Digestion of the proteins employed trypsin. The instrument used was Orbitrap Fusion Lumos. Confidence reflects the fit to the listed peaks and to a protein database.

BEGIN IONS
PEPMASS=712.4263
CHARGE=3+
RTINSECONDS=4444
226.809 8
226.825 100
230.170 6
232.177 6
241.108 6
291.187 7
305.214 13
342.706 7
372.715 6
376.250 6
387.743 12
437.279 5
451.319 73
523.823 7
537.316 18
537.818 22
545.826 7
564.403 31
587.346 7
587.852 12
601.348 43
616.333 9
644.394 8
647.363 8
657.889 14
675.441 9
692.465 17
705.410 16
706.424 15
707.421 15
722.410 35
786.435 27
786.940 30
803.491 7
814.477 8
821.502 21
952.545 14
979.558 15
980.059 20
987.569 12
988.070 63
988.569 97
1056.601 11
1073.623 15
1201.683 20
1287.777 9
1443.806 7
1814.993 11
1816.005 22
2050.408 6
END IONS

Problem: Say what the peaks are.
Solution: y1 451.319, b8(2+) 601.348, b10(2+) 722.410, y2 564.403, b11(2+) iso1 786.940, b11(2+) 786.435, b7(2+) iso1 537.818, y4 821.502, b8 1201.683, b7(2+) 537.316, y3 692.465, precursor-H2O(3+) 706.424, b7 1073.623, b9(2+) 657.889, whole tag 305.214, b4(2+) 387.743, b7-NH3 1056.601, y3-NH3 675.441, b5-NH3 814.477, y4-H2O 803.491, y7-H2O(2+) 587.346, b10 1443.806, b1 376.250

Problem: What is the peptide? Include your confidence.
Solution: (tmtpro)-ARLEGLEQIEQLK(tmtpro)
Probability correct: 99%
Lower-ranked matches: none close

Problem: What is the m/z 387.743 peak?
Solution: Peak m/z 387.743 -> b4(2+): the first 4 residues (ARLE), charge 2+.

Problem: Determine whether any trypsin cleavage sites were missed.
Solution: Missed after R2; count 1.